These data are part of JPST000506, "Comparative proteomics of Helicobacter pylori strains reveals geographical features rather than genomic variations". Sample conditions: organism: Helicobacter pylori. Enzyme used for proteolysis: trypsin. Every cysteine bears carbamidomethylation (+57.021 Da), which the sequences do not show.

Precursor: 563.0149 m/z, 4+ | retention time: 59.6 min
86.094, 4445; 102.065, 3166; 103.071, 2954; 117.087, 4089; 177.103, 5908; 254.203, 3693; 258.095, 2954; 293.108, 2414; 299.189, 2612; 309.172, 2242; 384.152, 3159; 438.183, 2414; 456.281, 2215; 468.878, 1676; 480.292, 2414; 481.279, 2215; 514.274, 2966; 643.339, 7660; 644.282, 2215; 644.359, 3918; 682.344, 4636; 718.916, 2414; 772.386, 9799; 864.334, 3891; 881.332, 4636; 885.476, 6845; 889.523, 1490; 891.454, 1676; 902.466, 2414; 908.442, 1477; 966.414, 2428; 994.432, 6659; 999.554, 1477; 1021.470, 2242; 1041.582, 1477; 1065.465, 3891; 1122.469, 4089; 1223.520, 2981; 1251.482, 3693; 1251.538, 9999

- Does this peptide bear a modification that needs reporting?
  No reportable modification.

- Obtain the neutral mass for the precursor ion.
  Mass (neutral) 2248.030 Da, computed as (m/z − 1.00728) × 4.

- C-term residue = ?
  Lysine (K).

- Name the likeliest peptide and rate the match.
  #1 DDERDYSIAGEILEYYGIK (prob. 0.99)

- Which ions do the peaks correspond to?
  86.09 imm(L/I), 384.15 YYG internal, 480.29 y4, 643.34 y5, 772.39 y6, 864.33 b7-NH3, 881.33 b7, 885.48 y7, 966.41 a8, 994.43 b8, 1065.47 b9, 1122.47 b10, 1223.52 a11, 1251.54 b11

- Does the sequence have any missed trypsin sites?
  The missed-cleavage count is 1, with no cut after R4.